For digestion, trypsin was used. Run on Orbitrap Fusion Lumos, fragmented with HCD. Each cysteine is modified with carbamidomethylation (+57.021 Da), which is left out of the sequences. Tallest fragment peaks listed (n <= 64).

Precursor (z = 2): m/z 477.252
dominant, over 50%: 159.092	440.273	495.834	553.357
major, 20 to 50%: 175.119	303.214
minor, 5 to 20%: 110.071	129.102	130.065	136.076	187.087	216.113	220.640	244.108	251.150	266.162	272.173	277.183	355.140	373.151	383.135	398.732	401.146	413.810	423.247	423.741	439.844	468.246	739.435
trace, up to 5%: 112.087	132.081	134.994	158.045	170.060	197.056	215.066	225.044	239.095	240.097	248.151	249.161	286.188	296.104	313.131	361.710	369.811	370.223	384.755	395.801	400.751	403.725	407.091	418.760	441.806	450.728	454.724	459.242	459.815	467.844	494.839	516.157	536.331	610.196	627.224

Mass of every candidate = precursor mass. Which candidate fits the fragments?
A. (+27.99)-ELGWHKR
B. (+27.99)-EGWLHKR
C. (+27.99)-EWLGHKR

Chosen: B ((+27.99)-EGWLHKR). A count of matched b and y ions gives 5 for A, 11 for B and 5 for C.

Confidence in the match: 85%
Marked peaks: 159.092 immonium W, 440.273 y3, 553.357 y4, 175.119 y1, 303.214 y2, 373.151 a3, 110.071 immonium H, 401.146 b3, 277.183 y4^2, 266.162 internal-HK, 383.135 b3-H2O, 244.108 internal-GW, 216.113 internal-GW-CO, 739.435 y5, 398.732 y6^2, 468.246 p-H2O^2, 423.247 y3-NH3, 251.150 internal-LH, 158.045 b1, 370.223 y5^2, 286.188 y2-NH3, 536.331 y4-NH3, 197.056 b2-H2O, 112.087 immonium R-NH3, 215.066 b2, 361.710 y5-NH3^2